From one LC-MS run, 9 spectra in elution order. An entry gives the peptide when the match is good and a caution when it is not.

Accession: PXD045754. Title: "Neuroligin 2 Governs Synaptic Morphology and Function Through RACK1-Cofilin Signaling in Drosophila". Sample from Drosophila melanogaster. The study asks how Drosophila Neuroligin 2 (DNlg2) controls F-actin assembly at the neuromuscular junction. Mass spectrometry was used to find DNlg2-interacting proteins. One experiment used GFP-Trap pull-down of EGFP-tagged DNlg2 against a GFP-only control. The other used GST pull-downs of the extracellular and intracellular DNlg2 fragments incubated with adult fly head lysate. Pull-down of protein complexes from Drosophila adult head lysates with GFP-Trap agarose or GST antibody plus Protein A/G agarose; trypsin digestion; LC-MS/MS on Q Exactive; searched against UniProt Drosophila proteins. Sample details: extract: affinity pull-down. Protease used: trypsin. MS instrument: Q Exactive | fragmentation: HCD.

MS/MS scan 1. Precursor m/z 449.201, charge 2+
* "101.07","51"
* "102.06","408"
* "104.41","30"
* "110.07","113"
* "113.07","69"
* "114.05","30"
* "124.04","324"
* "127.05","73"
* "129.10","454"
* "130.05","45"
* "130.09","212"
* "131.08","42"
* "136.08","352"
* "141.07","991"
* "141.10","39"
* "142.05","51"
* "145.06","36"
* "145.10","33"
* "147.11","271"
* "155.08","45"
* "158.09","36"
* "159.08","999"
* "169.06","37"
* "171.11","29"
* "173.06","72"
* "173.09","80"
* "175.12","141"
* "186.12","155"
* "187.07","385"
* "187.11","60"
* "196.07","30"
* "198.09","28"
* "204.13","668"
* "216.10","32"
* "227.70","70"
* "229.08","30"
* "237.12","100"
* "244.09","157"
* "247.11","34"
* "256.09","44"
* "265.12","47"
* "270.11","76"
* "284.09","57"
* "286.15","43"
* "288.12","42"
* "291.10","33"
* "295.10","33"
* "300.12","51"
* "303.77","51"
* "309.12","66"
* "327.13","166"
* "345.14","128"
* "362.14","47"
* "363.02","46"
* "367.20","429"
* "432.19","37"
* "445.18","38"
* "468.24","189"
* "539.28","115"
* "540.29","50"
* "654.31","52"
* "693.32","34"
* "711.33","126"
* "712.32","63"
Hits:
#1 GEGDATYGK (confident)
Marked peaks: 102.06: imm E | 129.10: y1-H2O | 130.09: y1-NH3 | 136.08: imm Y | 145.06: internal GD-CO | 145.10: internal AT-CO | 147.11: y1 | 155.08: internal AT-H2O | 159.08: a2 | 169.06: b2-H2O | 173.06: internal GD | 173.09: internal AT | 186.12: y2-H2O | 187.07: b2 | 187.11: y2-NH3 | 204.13: y2 | 216.10: a3 | 237.12: internal TY-CO | 244.09: b3 | 247.11: internal TY-H2O | 265.12: internal TY | 270.11: internal DAT-H2O | 288.12: internal DAT | 345.14: internal GDAT | 367.20: y3 | 468.24: y4 | 539.28: y5 | 654.31: y6 | 693.32: y7-H2O | 711.33: y7

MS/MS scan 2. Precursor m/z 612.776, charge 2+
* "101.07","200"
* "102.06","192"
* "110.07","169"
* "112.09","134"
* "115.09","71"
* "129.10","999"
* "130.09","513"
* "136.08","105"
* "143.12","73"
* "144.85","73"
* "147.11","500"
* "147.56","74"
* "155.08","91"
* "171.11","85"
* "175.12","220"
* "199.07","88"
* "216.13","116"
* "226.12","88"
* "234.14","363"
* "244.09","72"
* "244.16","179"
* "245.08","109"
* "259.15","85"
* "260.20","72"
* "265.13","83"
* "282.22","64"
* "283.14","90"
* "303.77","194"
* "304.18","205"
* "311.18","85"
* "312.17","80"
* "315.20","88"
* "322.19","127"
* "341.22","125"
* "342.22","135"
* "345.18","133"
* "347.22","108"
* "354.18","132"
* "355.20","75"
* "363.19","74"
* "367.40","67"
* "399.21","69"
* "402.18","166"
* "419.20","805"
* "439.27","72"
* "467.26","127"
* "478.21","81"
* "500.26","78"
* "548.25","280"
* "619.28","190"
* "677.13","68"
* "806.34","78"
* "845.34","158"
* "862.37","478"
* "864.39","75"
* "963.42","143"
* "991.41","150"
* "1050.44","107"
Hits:
#1 RFN[+0.9840]EAQDESK (confident)
Marked peaks: 101.07: imm Q | 102.06: imm E | 112.09: imm R-NH3 | 129.10: y1-H2O | 130.09: y1-NH3 | 147.11: y1 | 216.13: y2-H2O | 234.14: y2 | 244.09: internal QD | 245.08: internal N[+0.9840]E | 304.18: b2 | 345.18: y3-H2O | 363.19: y3 | 402.18: b3-NH3 | 419.20: b3 | 478.21: y4 | 548.25: b4 | 619.28: b5 | 845.34: b7-NH3 | 862.37: b7 | 963.42: a8 | 991.41: b8 | 1050.44: y9-H2O

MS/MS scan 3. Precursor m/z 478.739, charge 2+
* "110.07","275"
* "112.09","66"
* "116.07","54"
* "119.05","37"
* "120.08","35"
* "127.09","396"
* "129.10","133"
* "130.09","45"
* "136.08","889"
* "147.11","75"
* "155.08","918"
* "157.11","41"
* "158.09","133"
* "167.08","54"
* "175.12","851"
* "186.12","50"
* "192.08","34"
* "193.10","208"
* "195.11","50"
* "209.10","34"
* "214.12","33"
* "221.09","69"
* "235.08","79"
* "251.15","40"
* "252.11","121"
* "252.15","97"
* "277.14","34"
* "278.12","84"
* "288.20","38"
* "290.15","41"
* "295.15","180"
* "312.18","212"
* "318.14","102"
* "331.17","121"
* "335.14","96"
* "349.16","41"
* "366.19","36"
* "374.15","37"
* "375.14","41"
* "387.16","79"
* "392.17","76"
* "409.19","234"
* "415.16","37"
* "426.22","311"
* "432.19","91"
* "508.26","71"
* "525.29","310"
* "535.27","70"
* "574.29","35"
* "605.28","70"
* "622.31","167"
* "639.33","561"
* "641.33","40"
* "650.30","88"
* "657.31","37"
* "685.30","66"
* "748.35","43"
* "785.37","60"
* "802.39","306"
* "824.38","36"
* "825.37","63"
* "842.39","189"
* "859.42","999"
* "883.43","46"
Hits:
#1 PGYNVNHR (confident)
Marked peaks: 110.07: imm H | 112.09: imm R-NH3 | 127.09: a2 | 136.08: imm Y | 155.08: b2 | 157.11: y1-H2O | 158.09: y1-NH3 | 175.12: y1 | 186.12: internal NV-CO | 193.10: internal GY-CO | 214.12: internal NV | 221.09: internal GY | 278.12: internal YN | 290.15: a3 | 295.15: y2-NH3 | 312.18: y2 | 318.14: b3 | 335.14: internal GYN | 409.19: y3-NH3 | 415.16: b4-NH3 | 426.22: y3 | 432.19: b4 | 508.26: y4-NH3 | 525.29: y4 | 622.31: y5-NH3 | 639.33: y5 | 785.37: y6-NH3 | 802.39: y6 | 842.39: y7-NH3 | 859.42: y7

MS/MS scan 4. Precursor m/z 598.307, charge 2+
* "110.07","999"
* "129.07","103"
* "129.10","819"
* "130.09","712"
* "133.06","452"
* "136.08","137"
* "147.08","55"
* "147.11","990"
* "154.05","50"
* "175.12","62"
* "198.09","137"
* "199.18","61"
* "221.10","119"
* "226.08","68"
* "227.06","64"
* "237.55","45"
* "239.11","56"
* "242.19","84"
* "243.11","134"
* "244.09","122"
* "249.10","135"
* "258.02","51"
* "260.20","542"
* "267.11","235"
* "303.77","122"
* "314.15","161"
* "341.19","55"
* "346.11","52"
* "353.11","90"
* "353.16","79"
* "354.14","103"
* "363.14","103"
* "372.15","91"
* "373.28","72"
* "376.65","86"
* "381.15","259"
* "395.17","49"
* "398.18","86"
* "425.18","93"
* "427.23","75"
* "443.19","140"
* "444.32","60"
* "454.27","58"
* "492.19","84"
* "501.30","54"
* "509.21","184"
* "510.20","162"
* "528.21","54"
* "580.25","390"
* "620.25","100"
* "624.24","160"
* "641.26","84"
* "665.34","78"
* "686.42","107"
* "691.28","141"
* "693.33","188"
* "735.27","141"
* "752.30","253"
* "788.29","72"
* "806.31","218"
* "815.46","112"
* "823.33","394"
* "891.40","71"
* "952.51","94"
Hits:
#1 N[+0.9840]QHENQAILK (fairly confident)
Marked peaks: 110.07: imm H | 129.10: y1-H2O | 130.09: y1-NH3 | 147.11: y1 | 226.08: b2-H2O | 227.06: b2-NH3 | 239.11: internal HE-CO | 242.19: y2-H2O | 243.11: internal NQ | 244.09: b2 | 249.10: internal HE-H2O | 260.20: y2 | 267.11: internal HE | 314.15: internal NQA | 353.16: a3 | 354.14: internal ENQ-H2O | 363.14: b3-H2O | 372.15: internal ENQ | 373.28: y3 | 376.65: b6^2 | 381.15: b3 | 395.17: internal QHE | 427.23: internal NQAI | 443.19: internal ENQA | 444.32: y4 | 492.19: b4-H2O | 509.21: internal QHEN | 510.20: b4 | 624.24: b5 | 686.42: y6 | 735.27: b6-NH3 | 752.30: b6 | 806.31: b7-NH3 | 815.46: y7 | 823.33: b7 | 952.51: y8

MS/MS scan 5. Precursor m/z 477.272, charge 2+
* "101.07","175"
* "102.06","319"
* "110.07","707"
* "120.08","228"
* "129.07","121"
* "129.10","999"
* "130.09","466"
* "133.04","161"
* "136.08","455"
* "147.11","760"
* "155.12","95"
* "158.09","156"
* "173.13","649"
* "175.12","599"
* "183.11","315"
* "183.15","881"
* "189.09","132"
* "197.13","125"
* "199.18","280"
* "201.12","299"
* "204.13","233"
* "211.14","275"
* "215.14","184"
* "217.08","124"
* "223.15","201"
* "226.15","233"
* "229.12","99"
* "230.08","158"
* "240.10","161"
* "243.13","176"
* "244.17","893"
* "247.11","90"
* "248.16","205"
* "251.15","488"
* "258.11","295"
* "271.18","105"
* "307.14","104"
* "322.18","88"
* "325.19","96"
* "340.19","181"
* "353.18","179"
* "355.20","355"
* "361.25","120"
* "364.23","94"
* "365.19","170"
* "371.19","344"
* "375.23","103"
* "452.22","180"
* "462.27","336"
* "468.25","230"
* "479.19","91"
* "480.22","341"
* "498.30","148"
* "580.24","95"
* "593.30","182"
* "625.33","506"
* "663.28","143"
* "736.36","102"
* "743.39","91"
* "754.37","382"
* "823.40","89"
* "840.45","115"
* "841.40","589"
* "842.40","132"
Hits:
#1 LN[+0.9840]NLHLTK (fairly confident)
#2 PLEQIEPK (doubtful)
Marked peaks for the first candidate: 110.07: imm H | 129.10: y1-H2O | 130.09: y1-NH3 | 147.11: y1 | 201.12: a2 | 229.12: b2 | 248.16: y2 | 361.25: y3 | 498.30: y4 | 593.30: b5 | 840.45: y7

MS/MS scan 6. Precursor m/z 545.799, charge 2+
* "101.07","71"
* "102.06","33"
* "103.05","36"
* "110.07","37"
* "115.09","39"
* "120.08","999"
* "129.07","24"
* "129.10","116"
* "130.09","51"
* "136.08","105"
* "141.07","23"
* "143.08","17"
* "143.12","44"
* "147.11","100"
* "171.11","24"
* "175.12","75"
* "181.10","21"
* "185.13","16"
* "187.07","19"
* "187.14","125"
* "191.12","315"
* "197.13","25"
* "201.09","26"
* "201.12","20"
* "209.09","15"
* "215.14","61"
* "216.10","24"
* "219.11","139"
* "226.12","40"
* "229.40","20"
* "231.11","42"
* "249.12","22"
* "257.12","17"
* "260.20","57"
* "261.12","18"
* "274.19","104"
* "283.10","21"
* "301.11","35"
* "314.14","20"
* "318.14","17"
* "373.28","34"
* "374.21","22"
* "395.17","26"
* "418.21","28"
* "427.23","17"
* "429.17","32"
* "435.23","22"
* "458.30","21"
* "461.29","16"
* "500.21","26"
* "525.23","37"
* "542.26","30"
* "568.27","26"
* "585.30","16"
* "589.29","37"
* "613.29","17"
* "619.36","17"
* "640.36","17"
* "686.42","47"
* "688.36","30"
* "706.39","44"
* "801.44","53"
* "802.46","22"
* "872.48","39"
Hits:
#1 FAAN[+0.9840]GQQLIK (confident)
Marked peaks: 101.07: imm Q | 115.09: internal AA-CO | 120.08: imm F | 129.10: y1-H2O | 130.09: y1-NH3 | 143.08: internal AA | 147.11: y1 | 187.07: internal AN[+0.9840] | 191.12: a2 | 219.11: b2 | 257.12: internal QQ | 260.20: y2 | 301.11: internal N[+0.9840]GQ | 314.14: internal GQQ | 373.28: y3 | 427.23: internal GQQL | 429.17: internal N[+0.9840]GQQ | 686.42: y6 | 801.44: y7 | 872.48: y8

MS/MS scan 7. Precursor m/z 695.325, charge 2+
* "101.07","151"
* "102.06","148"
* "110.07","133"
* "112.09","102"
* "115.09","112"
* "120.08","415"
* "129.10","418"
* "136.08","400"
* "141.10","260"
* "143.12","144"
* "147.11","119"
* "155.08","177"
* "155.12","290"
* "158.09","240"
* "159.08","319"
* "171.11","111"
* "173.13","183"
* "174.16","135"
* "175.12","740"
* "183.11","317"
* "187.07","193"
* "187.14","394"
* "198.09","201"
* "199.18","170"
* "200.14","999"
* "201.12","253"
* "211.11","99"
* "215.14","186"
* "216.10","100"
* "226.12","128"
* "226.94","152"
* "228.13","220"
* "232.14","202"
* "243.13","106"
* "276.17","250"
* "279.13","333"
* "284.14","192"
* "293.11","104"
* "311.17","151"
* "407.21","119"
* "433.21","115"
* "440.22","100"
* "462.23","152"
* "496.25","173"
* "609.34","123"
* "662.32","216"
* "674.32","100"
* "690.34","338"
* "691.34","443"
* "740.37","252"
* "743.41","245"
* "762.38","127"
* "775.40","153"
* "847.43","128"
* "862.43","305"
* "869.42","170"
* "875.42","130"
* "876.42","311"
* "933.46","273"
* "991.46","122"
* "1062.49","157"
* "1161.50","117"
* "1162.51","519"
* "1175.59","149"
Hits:
#1 NIGNDNAPWMTR isolated at M+1 (confident)
Marked peaks: 112.09: imm R-NH3 | 158.09: y1-NH3 | 175.12: y1 | 200.14: a2 | 211.11: b2-NH3 | 228.13: b2 | 276.17: y2 | 407.21: y3 | 690.34: y5 | 691.34: y5 isotope | 875.42: y7 | 876.42: y7 isotope | 1161.50: y10 | 1162.51: y10 isotope

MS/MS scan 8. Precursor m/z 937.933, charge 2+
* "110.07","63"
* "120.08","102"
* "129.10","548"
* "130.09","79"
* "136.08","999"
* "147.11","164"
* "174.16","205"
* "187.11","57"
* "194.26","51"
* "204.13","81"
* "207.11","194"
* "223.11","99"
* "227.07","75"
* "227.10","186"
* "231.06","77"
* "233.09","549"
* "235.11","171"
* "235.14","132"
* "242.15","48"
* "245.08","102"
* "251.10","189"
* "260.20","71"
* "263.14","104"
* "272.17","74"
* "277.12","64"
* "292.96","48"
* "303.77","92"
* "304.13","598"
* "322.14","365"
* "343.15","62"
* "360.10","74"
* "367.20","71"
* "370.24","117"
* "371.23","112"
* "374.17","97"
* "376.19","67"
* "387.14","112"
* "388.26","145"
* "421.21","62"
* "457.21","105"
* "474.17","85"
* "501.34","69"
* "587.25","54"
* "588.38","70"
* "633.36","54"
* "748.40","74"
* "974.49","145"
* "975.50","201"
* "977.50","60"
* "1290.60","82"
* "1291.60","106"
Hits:
#1 YSAYVSDNPEC[+57.0215]SIQLK isolated at M+1 (fairly confident)
#2 YSAYVSDN[+0.9840]PEC[+57.0215]SIQLK (doubtful)
Marked peaks for the first candidate: 129.10: y1-H2O | 130.09: y1-NH3 | 136.08: imm Y | 147.11: y1 | 187.11: internal VS | 207.11: internal AY-CO | 223.11: a2 | 227.10: internal PE | 233.09: b2-H2O | 235.11: internal AY | 235.14: internal YV-CO | 242.15: internal IQ | 251.10: b2 | 260.20: y2 | 263.14: internal YV | 304.13: b3-H2O | 322.14: b3 | 370.24: y3-H2O | 371.23: y3-NH3 | 387.14: internal PEC[+57.0215] | 388.26: y3 | 421.21: internal SAYV | 474.17: internal PEC[+57.0215]S | 501.34: y4 | 588.38: y5 | 748.40: y6 | 974.49: y8 | 975.50: y8 isotope | 1290.60: y11 | 1291.60: y11 isotope

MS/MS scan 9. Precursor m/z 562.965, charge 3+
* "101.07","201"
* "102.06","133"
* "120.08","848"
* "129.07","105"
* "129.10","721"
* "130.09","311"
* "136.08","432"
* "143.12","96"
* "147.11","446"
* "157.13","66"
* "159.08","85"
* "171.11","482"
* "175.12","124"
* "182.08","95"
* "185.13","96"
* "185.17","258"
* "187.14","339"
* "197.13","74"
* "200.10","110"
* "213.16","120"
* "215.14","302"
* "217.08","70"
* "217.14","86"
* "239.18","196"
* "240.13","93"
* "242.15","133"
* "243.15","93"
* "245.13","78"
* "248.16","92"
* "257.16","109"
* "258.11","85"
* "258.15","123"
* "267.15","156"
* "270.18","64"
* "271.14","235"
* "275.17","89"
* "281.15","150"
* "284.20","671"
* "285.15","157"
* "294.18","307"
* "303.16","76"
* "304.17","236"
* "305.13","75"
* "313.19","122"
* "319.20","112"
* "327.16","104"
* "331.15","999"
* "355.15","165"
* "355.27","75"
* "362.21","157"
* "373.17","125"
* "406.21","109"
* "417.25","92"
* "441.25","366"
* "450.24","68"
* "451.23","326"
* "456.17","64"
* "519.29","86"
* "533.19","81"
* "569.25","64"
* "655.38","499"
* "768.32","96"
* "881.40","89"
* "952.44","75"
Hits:
#1 QESELAAQELQAIQK isolated at M+1 (leaning)
Marked peaks: 101.07: a1 | 102.06: imm E | 129.10: y1-H2O | 130.09: y1-NH3 | 147.11: y1 | 257.16: y2-H2O | 258.11: b2 | 258.15: y2-NH3 | 275.17: y2 | 294.18: y5^2 | 456.17: b4-H2O | 569.25: b5-H2O